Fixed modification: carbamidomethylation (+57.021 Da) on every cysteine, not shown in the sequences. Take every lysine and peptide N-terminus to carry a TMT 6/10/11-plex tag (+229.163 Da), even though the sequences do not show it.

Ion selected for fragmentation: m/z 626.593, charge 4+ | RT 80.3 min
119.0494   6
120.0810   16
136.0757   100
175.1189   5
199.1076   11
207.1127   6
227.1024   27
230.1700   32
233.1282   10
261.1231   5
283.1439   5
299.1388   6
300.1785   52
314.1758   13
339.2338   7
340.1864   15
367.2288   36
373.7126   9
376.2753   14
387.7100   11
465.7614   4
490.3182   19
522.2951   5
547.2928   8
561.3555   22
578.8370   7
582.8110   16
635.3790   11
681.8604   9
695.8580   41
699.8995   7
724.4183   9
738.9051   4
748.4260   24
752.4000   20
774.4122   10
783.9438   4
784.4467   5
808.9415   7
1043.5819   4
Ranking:
  RHPYFYAPELLYYANK (near certain)
Elemental formula: C116[13C]8H177N25[15N]2O28
Calculated mass: 2502.3465 Da
Share of listed intensity explained: 61%
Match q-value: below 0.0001
Stretches of unproven order: R1-F5, P8-E9
Fragment annotation: Imm-F 120.0810, Imm-Y 136.0757, int(PE-CO) 199.1076, int(PE) 227.1024, tag ion 230.1700, int(PY-CO) 233.1282, int(PY) 261.1231, int(PEL) 340.1864, y1 376.2753, b5 2+ 465.7614, y2 490.3182, b6 2+ 547.2928, y3 561.3555, b7 2+ 582.8110, b9 2+ 695.8580, y4 724.4183, b10 2+ 752.4000, b11 2+ 808.9415

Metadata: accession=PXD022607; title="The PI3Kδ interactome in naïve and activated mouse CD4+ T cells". organism=Mus musculus. Recorded for this sample: material: CD4+ T cell blasts; extract: streptavidin affinity purification; mixed: p110δ-AviTag vs control pull-down, unstimulated vs TCR-stimulated. Protease used: trypsin. MS/MS on Q Exactive Plus, fragmentation by HCD.